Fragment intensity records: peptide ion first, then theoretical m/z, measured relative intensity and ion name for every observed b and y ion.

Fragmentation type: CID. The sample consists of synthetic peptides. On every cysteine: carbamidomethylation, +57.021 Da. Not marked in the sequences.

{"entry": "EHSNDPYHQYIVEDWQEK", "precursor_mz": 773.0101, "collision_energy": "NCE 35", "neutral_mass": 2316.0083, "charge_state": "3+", "MZ": [267.109,276.155,404.214,467.219,468.184,490.696,523.761,554.726,583.211,590.293,605.293,636.257,669.322,680.263,692.799,705.320,737.852,742.334,806.855,819.383,834.363,843.327,864.368,867.910,925.423,933.431,957.408,980.386,982.445,1021.437,1025.961,1046.515,1085.959,1094.490,1209.579,1337.637], "h": [3,1,2,2,2,2,2,4,13,15,2,8,13,1,16,10,20,12,4,2,24,4,5,100,9,40,2,4,14,2,52,17,2,3,9,2], "ann": ["b2","y2","y3","y7^2","b4","b8^2","y8^2","b9^2","b5","y4","y9^2","b10^2","y10^2","b6","b11^2","y5","y11^2","b12^2","b13^2","y12^2","y6","b7","b14^2","y13^2","y14^2","y7","b15^2","b8","y15^2","b16^2","y16^2","y8","b17^2","y17^2","y9","y10"]}

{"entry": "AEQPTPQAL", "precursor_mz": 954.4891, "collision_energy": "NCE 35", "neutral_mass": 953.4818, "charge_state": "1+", "MZ": [329.146,428.250,527.246,529.298,626.351,752.357,754.409,823.394], "h": [2,67,4,2,100,15,19,52], "ann": ["b3","y4","b5","y5","y6","b7","y7","b8"]}

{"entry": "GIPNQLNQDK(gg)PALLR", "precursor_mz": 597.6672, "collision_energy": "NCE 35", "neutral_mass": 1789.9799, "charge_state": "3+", "MZ": [569.377,810.944,811.515], "h": [18,100,82], "ann": ["y5","y13^2","y6"]}